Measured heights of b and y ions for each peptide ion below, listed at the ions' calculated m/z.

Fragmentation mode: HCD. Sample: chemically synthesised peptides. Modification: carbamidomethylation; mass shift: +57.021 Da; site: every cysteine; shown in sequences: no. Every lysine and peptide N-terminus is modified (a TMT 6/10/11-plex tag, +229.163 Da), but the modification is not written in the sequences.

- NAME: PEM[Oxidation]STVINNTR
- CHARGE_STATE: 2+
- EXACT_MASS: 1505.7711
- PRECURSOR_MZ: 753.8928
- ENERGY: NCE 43
mass/charge & int & Ion \\
175.12 & 10000 & y1 \\
276.17 & 3000 & y2 \\
327.22 & 400 & b1 \\
390.21 & 1899 & y3 \\
456.27 & 7700 & b2 \\
504.25 & 1899 & y4 \\
603.30 & 1000 & b3 \\
617.34 & 2100 & y5 \\
690.33 & 600 & b4 \\
716.40 & 3899 & y6 \\
791.38 & 1500 & b5 \\
817.45 & 6099 & y7 \\
890.45 & 1100 & b6 \\
904.48 & 4099 & y8 \\
1117.58 & 500 & b8 \\

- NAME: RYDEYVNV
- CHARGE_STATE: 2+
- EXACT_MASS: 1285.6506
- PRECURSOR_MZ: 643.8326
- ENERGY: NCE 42
mass/charge & int & Ion \\
118.09 & 571 & y1 \\
232.13 & 1143 & y2 \\
386.27 & 1000 & b1 \\
397.21 & 10000 & b4^2+ \\
478.74 & 4428 & b5^2+ \\
528.27 & 1571 & b6^2+ \\
549.33 & 286 & b2 \\
585.29 & 857 & b7^2+ \\
664.36 & 3570 & b3 \\
793.40 & 3713 & b4 \\
956.47 & 2286 & b5 \\
1055.54 & 286 & b6 \\
1169.58 & 143 & b7 \\

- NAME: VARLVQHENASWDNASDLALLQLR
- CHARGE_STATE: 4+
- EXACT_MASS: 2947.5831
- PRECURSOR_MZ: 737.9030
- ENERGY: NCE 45
mass/charge & int & Ion \\
175.12 & 4099 & y1 \\
278.69 & 500 & b3^2+ \\
288.20 & 1400 & y2 \\
329.24 & 800 & b1 \\
335.23 & 100 & b4^2+ \\
345.22 & 400 & b7^3+ \\
384.77 & 300 & b5^2+ \\
388.23 & 1200 & b8^3+ \\
400.28 & 300 & b2 \\
416.26 & 2000 & y3 \\
426.25 & 3201 & b9^3+ \\
448.80 & 2600 & b6^2+ \\
449.93 & 1100 & b10^3+ \\
478.94 & 600 & b11^3+ \\
517.33 & 4900 & b7^2+ \\
529.35 & 3601 & y4 \\
556.38 & 600 & b3 \\
579.31 & 400 & b13^3+ \\
581.85 & 5400 & b8^2+ \\
638.87 & 10000 & b9^2+ \\
641.00 & 200 & b15^3+ \\
642.43 & 4299 & y5 \\
669.46 & 300 & b4 \\
674.39 & 4500 & b10^2+ \\
713.47 & 5698 & y6 \\
717.90 & 3201 & b11^2+ \\
768.53 & 900 & b5 \\
810.94 & 300 & b12^2+ \\
826.55 & 3401 & y7 \\
868.46 & 1899 & b13^2+ \\
896.59 & 1899 & b6 \\
925.48 & 500 & b14^2+ \\
941.58 & 1899 & y8 \\
1028.61 & 2700 & y9 \\
1033.65 & 600 & b7 \\
1062.03 & 200 & b17^2+ \\
1099.65 & 500 & y10 \\
1162.69 & 500 & b8 \\
1213.69 & 300 & y11 \\
1276.73 & 100 & b9 \\
1328.72 & 100 & y12 \\

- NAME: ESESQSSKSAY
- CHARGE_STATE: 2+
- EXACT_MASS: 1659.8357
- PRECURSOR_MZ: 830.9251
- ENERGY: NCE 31
mass/charge & int & Ion \\
359.21 & 4600 & b1 \\
446.24 & 1700 & b2 \\
575.29 & 3601 & b3 \\
661.35 & 5698 & b8^2+ \\
662.32 & 1200 & b4 \\
697.41 & 1200 & y4 \\
704.87 & 7798 & b9^2+ \\
740.39 & 10000 & b10^2+ \\
784.44 & 2100 & y5 \\
790.38 & 2600 & b5 \\
871.47 & 3899 & y6 \\
877.41 & 2000 & b6 \\
964.44 & 1400 & b7 \\
999.53 & 1300 & y7 \\
1086.56 & 4700 & y8 \\
1215.61 & 2000 & y9 \\
1302.64 & 5801 & y10 \\

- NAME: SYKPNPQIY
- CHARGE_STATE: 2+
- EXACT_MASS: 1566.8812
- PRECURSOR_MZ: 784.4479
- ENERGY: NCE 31
mass/charge & int & Ion \\
182.08 & 100 & y1 \\
295.17 & 100 & y2 \\
317.20 & 300 & b1 \\
480.27 & 300 & b2 \\
520.28 & 800 & y4 \\
524.81 & 3501 & b5^2+ \\
573.34 & 900 & b6^2+ \\
637.37 & 10000 & b7^2+ \\
693.91 & 3401 & b8^2+ \\
731.37 & 400 & y6 \\
837.52 & 1500 & b3 \\
1048.62 & 2100 & b5 \\
1088.63 & 300 & y7 \\
1251.69 & 200 & y8 \\
1273.73 & 200 & b7 \\

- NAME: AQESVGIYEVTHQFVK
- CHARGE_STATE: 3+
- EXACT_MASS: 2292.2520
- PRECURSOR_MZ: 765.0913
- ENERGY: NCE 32
mass/charge & int & Ion \\
301.21 & 909 & b1 \\
376.28 & 10000 & y1 \\
444.27 & 4546 & y5^2+ \\
475.34 & 4546 & y2 \\
494.79 & 1818 & y6^2+ \\
544.33 & 909 & y7^2+ \\
558.31 & 909 & b3 \\
622.41 & 10000 & y3 \\
645.34 & 1818 & b4 \\
690.38 & 909 & y9^2+ \\
744.41 & 4546 & b5 \\
750.47 & 9092 & y4 \\
772.40 & 1818 & b12^2+ \\
801.43 & 6362 & b6 \\
836.43 & 3635 & b13^2+ \\
887.53 & 4546 & y5 \\
909.96 & 909 & b14^2+ \\
914.51 & 6362 & b7 \\
959.50 & 909 & b15^2+ \\
988.58 & 3635 & y6 \\
1077.58 & 1818 & b8 \\
1206.62 & 3635 & b9 \\
1305.69 & 1818 & b10 \\
1406.74 & 2727 & b11 \\